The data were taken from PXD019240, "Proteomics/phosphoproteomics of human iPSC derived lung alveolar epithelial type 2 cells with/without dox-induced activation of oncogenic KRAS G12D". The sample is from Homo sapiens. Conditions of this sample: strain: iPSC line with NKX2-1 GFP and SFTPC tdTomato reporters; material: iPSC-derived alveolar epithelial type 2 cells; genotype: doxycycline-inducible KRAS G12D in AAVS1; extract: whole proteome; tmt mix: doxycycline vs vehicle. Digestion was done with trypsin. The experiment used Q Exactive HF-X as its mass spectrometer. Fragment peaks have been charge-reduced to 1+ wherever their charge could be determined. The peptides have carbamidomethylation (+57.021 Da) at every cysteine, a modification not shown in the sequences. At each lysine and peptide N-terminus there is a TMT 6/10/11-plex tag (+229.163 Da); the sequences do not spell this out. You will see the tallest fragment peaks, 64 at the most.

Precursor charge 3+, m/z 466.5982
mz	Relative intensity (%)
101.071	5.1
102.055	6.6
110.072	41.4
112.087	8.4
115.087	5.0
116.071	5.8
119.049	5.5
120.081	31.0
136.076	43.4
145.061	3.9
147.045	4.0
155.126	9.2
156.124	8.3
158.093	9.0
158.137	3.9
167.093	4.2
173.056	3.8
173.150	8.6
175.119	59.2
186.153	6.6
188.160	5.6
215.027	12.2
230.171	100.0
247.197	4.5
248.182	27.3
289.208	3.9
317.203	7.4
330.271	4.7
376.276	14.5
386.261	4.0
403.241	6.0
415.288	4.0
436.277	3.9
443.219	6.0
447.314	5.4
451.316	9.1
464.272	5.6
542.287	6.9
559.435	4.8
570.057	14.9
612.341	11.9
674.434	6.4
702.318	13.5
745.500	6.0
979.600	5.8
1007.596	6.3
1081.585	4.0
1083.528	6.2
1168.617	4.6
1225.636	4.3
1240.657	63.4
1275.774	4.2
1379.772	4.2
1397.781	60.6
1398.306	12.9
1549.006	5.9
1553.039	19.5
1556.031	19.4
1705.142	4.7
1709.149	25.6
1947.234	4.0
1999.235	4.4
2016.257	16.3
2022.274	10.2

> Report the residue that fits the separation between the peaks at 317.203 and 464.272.
Observed difference: 147.069. Matching residue: phenylalanine (F). Residue mass: 147.068.

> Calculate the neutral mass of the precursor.
Taking the proton mass 1.00728 off the m/z and then multiplying by 3 gives 1396.773 Da.

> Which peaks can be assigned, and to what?
175.12 -> y1 | 403.24 -> y5 2+ | 1081.59 -> y7 | 317.20 -> b1 | 464.27 -> b2 | 1007.60 -> b5 | 612.34 -> b7 2+ | 158.09 -> y1-NH3 | 289.21 -> a1 | 436.28 -> a2 | 979.60 -> a5 | 1397.78 -> precursor | 102.06 -> immonium E | 112.09 -> immonium R-NH3 | 120.08 -> immonium F | 230.17 -> cleaved tag

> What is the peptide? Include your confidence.
1. SFEGKTDR - 98%

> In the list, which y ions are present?
y1, y5 and y7.

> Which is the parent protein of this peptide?
Insulin-degrading enzyme (IDE, P14735), residues 484 to 491.